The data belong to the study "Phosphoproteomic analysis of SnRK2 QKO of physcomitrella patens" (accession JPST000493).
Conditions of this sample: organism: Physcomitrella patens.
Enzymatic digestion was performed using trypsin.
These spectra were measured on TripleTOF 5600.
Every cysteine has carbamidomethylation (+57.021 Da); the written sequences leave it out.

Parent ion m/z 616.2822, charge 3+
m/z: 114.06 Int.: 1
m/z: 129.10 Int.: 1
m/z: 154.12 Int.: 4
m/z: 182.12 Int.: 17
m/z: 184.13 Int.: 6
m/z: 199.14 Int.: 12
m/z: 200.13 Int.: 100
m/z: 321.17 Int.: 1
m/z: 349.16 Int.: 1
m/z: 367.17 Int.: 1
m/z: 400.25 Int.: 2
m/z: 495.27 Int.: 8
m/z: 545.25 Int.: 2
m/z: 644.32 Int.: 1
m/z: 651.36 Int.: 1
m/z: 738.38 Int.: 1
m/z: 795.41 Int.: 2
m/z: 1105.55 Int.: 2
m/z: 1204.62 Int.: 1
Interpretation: TSDQLVS(+79.97)PGSGSGVPGGHK, moderate, 75%; else TSDQLVSPGS(+79.97)GSGVPGGHK, very weak, 10%
The site of the modification is ambiguous.
Precursor neutral mass: 1845.825 Da
Labelled peaks, taking the likeliest candidate:
| m/z | ion |
|---|---|
| 495.27 | y5 |
| 651.36 | y7 |
| 738.38 | y8 |
| 795.41 | y9 |
| 545.25 | b5 |
| 644.32 | b6 |
| 129.10 | y1-H2O |
| 1105.55 | y13-H3PO4 |
| 1204.62 | y14-H3PO4 |